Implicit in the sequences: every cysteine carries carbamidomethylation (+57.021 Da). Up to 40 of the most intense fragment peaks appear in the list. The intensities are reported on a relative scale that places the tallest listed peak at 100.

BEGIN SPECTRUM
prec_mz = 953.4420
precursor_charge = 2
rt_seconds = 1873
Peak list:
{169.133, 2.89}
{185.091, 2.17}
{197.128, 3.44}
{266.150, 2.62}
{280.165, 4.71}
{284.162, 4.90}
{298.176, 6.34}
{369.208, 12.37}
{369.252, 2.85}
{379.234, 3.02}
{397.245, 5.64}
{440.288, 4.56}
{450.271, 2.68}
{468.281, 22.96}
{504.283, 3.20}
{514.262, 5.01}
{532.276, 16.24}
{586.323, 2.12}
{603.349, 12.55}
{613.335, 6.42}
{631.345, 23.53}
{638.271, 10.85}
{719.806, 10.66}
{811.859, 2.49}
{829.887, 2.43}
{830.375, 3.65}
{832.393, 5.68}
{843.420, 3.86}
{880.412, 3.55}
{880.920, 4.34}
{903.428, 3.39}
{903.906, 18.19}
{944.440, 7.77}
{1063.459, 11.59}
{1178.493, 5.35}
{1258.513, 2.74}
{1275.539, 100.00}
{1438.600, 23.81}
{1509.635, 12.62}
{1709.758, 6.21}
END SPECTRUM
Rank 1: VPSLAYPDCAGGGRGAETQ
Estimated confidence: 0.99
Mods: only the fixed ones; Calculated monoisotopic mass: 1904.8687 Da; Precursor error: +0.4 ppm; Matched intensity: 93%; Bonds covered: 12 of 18; Measured neutral mass: 1904.869 Da
Marked peaks: 832.393 y9, 903.428 y10, 1063.459 y11, 1178.493 y12, 1275.539 y13, 638.271 y13(2+), 1438.600 y14, 719.806 y14(2+), 1509.635 y15, 811.859 y16(2+), 1709.758 y17, 903.906 y18(2+), 197.128 b2, 284.162 b3, 397.245 b4, 468.281 b5, 631.345 b6, 843.420 b8, 829.887 b17(2+), 880.412 b18(2+), 1258.513 y13-NH3, 266.150 b3-H2O, 379.234 b4-H2O, 450.271 b5-H2O, 613.335 b6-H2O, 169.133 a2, 369.252 a4, 440.288 a5, 603.349 a6, 944.440 parent-H2O(2+), 185.091 PS internal, 280.165 PSL-H2O internal, 298.176 PSL internal, 532.276 PSLAY internal, 880.920 b18(2+) iso1

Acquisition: The sample: run type: standard. The fragmentation method was HCD. Material: synthetic peptides.